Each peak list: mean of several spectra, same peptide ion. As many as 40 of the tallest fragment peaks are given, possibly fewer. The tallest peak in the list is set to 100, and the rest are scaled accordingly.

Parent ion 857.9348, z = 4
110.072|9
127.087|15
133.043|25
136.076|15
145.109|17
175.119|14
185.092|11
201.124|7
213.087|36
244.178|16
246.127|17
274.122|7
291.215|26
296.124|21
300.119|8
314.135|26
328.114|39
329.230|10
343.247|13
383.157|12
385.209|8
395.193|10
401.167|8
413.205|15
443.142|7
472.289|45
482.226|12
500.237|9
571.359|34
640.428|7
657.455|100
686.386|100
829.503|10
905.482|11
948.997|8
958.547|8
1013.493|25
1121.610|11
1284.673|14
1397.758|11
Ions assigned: b5 686.39, y4 657.46, b3 472.29, int DPD 328.11, int DP 213.09, b4 571.36, int PDT 314.14, immonium C(cam) 133.04, b8 1013.49, int PDT-H2O 296.12, int C(cam)I-CO 246.13, whole tag 145.11, b1 244.18, immonium Y 136.08, int PDTV 413.21, y1 175.12, y9 1284.67, b2 343.25, y14^2+ 905.48, int SP 185.09, y10 1397.76, y8 1121.61, y6 829.50, y4^2+ 329.23, int SPDT 401.17, int SPD 300.12, y15^2+ 949.00, y7 958.55, y4-NH3 640.43, int C(cam)I 274.12, int TV 201.12, int DPDD 443.14
Possible identities:
- (itraq4)-VVEVDPDDFC(cam)IVSPDTVIYYEGDPIK(itraq4)R | 99%
Elemental formula: C149[13C]6H238N34[15N]2O49S
Intensity explained: 87%
Cleavages seen: 15 of 26

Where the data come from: Species sampled: Plasmodium falciparum. These are HCD spectra.